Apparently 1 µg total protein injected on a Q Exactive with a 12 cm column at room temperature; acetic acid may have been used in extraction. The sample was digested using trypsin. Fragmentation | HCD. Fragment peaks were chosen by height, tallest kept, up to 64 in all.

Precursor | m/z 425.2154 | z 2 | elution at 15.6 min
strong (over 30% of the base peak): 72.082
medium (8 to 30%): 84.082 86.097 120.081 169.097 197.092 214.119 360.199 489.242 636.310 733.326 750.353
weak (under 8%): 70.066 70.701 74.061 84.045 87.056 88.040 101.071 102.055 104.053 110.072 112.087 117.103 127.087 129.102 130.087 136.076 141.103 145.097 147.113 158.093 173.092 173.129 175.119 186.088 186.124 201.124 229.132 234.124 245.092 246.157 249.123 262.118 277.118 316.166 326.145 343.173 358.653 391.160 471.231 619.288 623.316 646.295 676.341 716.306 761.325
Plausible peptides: {"VNFENAR": "confident"}
PTMs: none
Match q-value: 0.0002
Measured neutral mass: 848.416 Da
Marked peaks: 72.082 (V immonium) | 84.045 (E-H2O immonium) | 87.056 (N immonium) | 102.055 (E immonium) | 112.087 (R-NH3 immonium) | 120.081 (F immonium) | 158.093 (y1-NH3) | 175.119 (y1) | 186.088 (int. NA) | 186.124 (a2) | 197.092 (b2-NH3) | 214.119 (b2) | 229.132 (y2-NH3) | 234.124 (int. NF-CO) | 246.157 (y2) | 249.123 (int. FE-CO) | 262.118 (int. NF) | 277.118 (int. FE) | 343.173 (b3-H2O) | 360.199 (y3) | 391.160 (int. NFE) | 471.231 (y4-H2O) | 489.242 (y4) | 619.288 (y5-NH3) | 636.310 (y5) | 733.326 (y6-NH3) | 750.353 (y6)